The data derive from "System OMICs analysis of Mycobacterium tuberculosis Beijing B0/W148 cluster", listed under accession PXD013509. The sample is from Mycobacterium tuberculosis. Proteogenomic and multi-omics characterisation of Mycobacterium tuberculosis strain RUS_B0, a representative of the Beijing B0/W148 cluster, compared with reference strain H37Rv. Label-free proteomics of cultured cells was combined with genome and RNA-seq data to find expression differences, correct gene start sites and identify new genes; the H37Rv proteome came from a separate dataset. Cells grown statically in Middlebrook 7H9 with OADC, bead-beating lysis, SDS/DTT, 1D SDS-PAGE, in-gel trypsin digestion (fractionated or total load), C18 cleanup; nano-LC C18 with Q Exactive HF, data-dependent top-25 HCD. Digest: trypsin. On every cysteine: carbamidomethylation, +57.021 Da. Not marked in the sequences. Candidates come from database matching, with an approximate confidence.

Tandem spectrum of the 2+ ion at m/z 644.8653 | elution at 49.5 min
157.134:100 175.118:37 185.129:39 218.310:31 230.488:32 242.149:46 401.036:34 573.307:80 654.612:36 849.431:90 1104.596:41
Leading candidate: AIGVVYLPATER, probable, 90%
Chemical formula: C59H97N15O17 | Calculated mass: 1287.7187 Da | Precursor mass error: -2.0 ppm | Intensity explained: 76% | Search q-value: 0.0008 | Source protein: Uncharacterized protein Rv2030c (Rv2030c, P9WLM1) | Protein's organism: Mycobacterium tuberculosis | Order not fixed by the main ion series: A1-I2, Y6-L7, P8-E11
Labelled peaks: 157.134 = a_2; 175.118 = y_1; 185.129 = b_2; 242.149 = b_3; 573.307 = y_5; 849.431 = y_7; 1104.596 = y_10